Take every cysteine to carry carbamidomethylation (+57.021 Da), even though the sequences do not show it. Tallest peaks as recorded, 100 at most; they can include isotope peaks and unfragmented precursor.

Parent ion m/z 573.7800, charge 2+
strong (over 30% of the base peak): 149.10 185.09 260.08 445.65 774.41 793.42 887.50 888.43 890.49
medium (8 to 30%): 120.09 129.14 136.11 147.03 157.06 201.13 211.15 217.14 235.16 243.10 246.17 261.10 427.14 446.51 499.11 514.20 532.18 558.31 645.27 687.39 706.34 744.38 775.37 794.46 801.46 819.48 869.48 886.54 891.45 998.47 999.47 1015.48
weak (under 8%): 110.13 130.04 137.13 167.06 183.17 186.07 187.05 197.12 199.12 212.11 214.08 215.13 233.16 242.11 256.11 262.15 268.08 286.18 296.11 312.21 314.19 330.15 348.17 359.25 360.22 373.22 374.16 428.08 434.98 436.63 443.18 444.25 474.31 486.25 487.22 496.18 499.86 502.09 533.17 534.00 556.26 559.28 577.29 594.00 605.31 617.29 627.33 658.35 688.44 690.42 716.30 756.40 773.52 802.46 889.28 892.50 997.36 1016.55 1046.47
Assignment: MQLSEIMER[Label:13C(6)15N(4)]
Est. probability: 99%
Modifications: a heavy SILAC label on R9
Elemental formula: C40[13C]6H81N9[15N]4O16S2
Calculated monoisotopic mass: 1145.5448 Da
Precursor error: +0.5 ppm
Share of listed intensity explained: 40%
Bond coverage: 7 of 8
Protein: Nucleolar protein 14 (NOP14, P78316)
Taxon: Homo sapiens
Order not shown by the fragments: I6-M7
Fragment annotation: y1+ (185.09); y2+ (314.19); y4+ (558.31); y5+ (687.39); y6+ (774.41); y7+ (887.50); y8+ (1015.48); b2+ (260.08); b3+ (373.22); y3-H2O+ (427.14); y6-H2O+ (756.40); y7-H2O+ (869.48); y8-NH3+ (998.47); b2-H2O+ (242.11); b2-NH3+ (243.10); b4-NH3+ (443.18); y4+ iso1 (559.28); y5+ iso1 (688.44); y6+ iso1 (775.37); y7+ iso1 (888.43); y8-NH3+ iso1 (999.47); y8+ iso1 (1016.55)

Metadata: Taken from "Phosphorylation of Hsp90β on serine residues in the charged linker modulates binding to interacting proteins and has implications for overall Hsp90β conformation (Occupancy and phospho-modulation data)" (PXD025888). The sample material stems from Homo sapiens. Spectra from Orbitrap Fusion. Fragment tolerance: 0.5 m/z.